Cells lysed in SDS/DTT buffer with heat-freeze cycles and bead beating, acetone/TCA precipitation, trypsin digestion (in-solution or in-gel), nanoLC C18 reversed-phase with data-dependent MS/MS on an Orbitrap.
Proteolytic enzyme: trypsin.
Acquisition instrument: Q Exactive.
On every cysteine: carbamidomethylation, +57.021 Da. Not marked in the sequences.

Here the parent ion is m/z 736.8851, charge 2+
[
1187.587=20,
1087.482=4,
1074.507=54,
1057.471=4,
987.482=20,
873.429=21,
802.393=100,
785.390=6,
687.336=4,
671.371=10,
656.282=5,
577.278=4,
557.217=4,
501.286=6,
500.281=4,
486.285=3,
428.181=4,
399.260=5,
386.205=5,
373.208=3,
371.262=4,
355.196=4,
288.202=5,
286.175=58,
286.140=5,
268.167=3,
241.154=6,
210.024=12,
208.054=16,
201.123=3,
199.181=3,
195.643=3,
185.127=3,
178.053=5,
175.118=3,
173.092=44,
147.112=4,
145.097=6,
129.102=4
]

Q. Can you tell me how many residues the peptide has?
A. The peptide has 15 residues.

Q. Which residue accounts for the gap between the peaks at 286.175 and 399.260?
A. gap=113.085; residue=leucine or isoleucine (L/I); residue mass=113.084

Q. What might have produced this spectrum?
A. TALLSNAPGASDEVK (0.99)

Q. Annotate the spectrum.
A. 129.102: y1-18 | 145.097: a2 | 147.112: y1 | 173.092: b2 | 185.127: int. AL | 201.123: int. LS | 268.167: b3-18 | 286.175: b3 | 371.262: a4 | 386.205: int. LSNA | 399.260: b4 | 557.217: int. PGASDE | 577.278: y5 | 671.371: b7 | 687.336: y7-18 | 802.393: y8 | 873.429: y9 | 1057.471: y11-17 | 1074.507: y11 | 1187.587: y12

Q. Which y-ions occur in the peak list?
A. y1, y5, y8, y9, y11 and y12.

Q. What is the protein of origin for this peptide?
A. HAD family hydrolase (RAM_41030, A0A9R0P5F5), residues 30 to 44.